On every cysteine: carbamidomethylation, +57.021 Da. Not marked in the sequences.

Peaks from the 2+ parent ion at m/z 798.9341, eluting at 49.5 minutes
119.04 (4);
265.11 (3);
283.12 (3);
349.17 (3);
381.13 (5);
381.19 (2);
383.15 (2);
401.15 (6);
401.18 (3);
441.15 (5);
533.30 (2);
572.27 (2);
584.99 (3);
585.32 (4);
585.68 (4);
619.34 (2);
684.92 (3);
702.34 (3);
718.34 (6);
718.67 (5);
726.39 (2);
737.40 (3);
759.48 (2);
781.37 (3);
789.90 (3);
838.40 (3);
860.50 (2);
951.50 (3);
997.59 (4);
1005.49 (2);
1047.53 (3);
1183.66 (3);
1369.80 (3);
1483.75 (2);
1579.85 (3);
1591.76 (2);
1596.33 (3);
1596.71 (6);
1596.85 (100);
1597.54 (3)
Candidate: INGEWHTIILASDK
How sure: 0.90
Modified residues: none
Precursor mass error: +14.3 ppm
Matched intensity: 8%
Bond coverage: 6 of 13
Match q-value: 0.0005
Observed mass: 1595.854 Da
Peaks accounted for: [(349.17, "y3 +SDK"), (533.30, "y5 +LA"), (860.50, "y8 +TII"), (1183.66, "y10 +WH"), (1483.75, "y13 +NGE"), (838.40, "b7"), (1047.53, "b9-NH3")]

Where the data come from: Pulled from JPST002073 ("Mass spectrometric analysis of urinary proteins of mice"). The sample comes from Mus musculus. Recorded for this sample: material: urine. Cleaved with trypsin. The measurements were made on TripleTOF 5600.